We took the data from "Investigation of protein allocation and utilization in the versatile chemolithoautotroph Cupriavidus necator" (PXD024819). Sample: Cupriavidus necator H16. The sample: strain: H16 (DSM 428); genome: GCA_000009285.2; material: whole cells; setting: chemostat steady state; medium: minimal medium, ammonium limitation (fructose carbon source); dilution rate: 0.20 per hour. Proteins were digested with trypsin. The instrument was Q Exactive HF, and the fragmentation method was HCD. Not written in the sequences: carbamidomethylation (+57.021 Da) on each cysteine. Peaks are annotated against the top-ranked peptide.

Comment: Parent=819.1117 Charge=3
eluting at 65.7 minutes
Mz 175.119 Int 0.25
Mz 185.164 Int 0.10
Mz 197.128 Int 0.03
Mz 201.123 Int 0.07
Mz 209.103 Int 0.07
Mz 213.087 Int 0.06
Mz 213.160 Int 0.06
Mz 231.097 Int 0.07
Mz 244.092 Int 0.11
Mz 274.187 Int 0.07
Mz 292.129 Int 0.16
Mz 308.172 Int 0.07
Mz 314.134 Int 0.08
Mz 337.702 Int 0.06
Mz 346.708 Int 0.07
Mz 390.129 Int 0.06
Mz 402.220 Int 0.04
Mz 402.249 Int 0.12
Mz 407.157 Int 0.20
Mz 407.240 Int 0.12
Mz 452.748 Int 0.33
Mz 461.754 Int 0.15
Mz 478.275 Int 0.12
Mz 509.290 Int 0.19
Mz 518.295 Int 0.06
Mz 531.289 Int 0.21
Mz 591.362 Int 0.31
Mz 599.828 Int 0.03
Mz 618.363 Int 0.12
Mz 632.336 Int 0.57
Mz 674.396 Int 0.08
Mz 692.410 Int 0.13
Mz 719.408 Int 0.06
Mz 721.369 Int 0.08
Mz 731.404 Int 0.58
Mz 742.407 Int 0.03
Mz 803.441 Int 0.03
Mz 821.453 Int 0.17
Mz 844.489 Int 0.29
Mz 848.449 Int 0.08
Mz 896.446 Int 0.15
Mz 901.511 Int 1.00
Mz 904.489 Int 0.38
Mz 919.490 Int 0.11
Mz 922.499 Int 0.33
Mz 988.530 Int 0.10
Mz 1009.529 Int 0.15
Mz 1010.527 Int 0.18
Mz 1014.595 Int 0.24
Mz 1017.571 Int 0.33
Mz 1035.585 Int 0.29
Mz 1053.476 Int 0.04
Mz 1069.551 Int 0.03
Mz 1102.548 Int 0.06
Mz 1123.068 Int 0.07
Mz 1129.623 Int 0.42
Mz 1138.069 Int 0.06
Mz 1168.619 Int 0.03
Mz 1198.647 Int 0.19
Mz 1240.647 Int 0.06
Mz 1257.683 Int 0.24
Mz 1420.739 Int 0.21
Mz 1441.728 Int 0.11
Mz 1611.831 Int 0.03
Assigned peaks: 175.119 = y1, 274.187 = y2, 402.249 = y3, 531.289 = y4, 632.336 = y5, 731.404 = y6, 844.489 = y7, 901.511 = y8, 1014.595 = y9, 1129.623 = y10, 1257.683 = y11, 1420.739 = y12, 209.103 = b2, 308.172 = b3, 407.240 = b4, 478.275 = b5, 591.362 = b6, 692.410 = b7, 346.708 = b7²⁺, 821.453 = b8, 922.499 = b9, 461.754 = b9²⁺, 1035.585 = b10, 518.295 = b10²⁺, 1198.647 = b11, 599.828 = b11²⁺, 1441.728 = b13, 721.369 = b13²⁺, 1611.831 = b15, 1240.647 = y11-NH3, 674.396 = b7-H2O, 337.702 = b7-H2O²⁺, 803.441 = b8-H2O, 402.220 = b8-H2O²⁺, 904.489 = b9-H2O, 452.748 = b9-H2O²⁺, 1017.571 = b10-H2O, 509.290 = b10-H2O²⁺, 185.164 = internal LV-CO, 201.123 = internal VT, 213.087 = internal TE-H2O, 213.160 = internal LV, 231.097 = internal TE, 244.092 = internal QD, 292.129 = internal YQ, 407.157 = internal YQD
ID: HAVVALTETLYQDLGLVTEQVR (0.99)
Mods: none; Molecular formula: C109H179N29O35; Error: +0.6 ppm; Matched intensity: 86%; Backbone bonds with an ion: 20 of 21; From protein: SDR family oxidoreductase (H16_A1536, Q0KBF3); Residues: 166-187; Protein's organism: Cupriavidus necator; Neutral mass: 2454.313 Da